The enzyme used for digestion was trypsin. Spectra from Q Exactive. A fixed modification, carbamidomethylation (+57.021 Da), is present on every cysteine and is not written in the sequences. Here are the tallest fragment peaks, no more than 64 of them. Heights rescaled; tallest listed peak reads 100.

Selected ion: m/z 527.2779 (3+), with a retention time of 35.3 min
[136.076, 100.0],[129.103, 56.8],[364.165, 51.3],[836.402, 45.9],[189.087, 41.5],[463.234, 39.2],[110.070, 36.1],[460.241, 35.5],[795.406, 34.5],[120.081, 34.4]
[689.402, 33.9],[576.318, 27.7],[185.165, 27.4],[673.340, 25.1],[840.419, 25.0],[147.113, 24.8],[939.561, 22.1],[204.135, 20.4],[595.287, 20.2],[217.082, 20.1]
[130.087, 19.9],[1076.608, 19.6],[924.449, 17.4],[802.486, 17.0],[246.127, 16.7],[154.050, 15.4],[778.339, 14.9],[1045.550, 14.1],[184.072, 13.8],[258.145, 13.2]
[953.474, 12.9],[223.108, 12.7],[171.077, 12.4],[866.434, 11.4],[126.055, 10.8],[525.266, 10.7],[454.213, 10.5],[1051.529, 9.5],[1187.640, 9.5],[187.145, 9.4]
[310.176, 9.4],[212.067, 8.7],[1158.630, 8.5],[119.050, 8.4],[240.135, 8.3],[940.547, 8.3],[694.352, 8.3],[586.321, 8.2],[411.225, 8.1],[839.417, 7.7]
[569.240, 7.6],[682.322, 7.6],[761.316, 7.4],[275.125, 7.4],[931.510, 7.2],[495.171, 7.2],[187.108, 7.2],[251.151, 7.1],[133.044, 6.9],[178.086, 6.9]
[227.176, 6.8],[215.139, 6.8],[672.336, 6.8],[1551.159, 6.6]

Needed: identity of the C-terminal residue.
Lysine, K.

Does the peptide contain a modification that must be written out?
The answer is no.

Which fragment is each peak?
* 147.11 = y1 +K
* 204.14 = y2 +G
* 364.17 = y3 +C
* 463.23 = y4 +V
* 576.32 = y5 +I
* 689.40 = y6 +L
* 802.49 = y7 +L
* 1076.61 = y9 +HH
* 778.34 = b6
* 129.10 = y1-H2O
* 130.09 = y1-NH3
* 187.11 = y2-NH3
* 1187.64 = y10-NH3
* 212.07 = b2-NH3
* 761.32 = b6-NH3
* 110.07 = Imm-H
* 120.08 = Imm-F
* 133.04 = Imm-C(cam)

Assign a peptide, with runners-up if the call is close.
NNFQHHLLIVCGK - firm

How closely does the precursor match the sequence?
We calculate m/z 527.2769, so the error is +1.9 ppm.

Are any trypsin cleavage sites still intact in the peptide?
No.